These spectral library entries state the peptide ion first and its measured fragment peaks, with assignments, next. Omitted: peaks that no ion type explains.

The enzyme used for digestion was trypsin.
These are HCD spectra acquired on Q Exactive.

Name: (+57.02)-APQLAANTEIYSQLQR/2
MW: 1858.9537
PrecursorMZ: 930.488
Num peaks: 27
136.076 18 immonium Y
175.119 46 y1
198.124 18 a2
226.118 42 b2
303.177 16 y2
339.203 23 int. PQL
354.177 53 b3
439.266 18 a4
467.261 74 b4
521.270 18 b5-NH3
538.298 59 b5
609.334 33 b6
631.355 26 y5
723.371 17 b7
794.416 52 y6
857.938 21 y15-NH3++
866.457 62 y15++
907.503 32 y7
921.479 28 parent-H2O++
921.966 38 parent-NH3++
1036.541 23 y8
1137.591 39 y9
1251.631 72 y10
1322.671 100 y11
1393.709 98 y12
1506.791 37 y13
1634.862 17 y14
Probability: 85%

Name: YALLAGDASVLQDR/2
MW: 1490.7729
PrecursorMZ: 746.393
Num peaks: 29
136.075 20 immonium Y
157.134 4 int. AL-CO
175.119 14 y1
185.128 7 int. AL
187.107 4 int. SV
199.180 12 int. LL-CO
207.113 16 a2
227.175 10 int. LL
235.107 71 b2
244.092 3 int. QD
290.145 6 y2
298.212 14 int. ALL
348.191 73 b3
369.249 9 int. ALLA
418.204 7 y3
433.280 9 a4
461.275 7 b4
504.317 6 a5
531.288 14 y4
532.308 5 b5
630.357 8 y5
717.388 17 y6
788.424 27 y7
903.450 14 y8
960.473 100 y9
1014.490 3 y10-NH3
1031.509 100 y10
1144.594 38 y11
1257.683 6 y12
Probability: 99%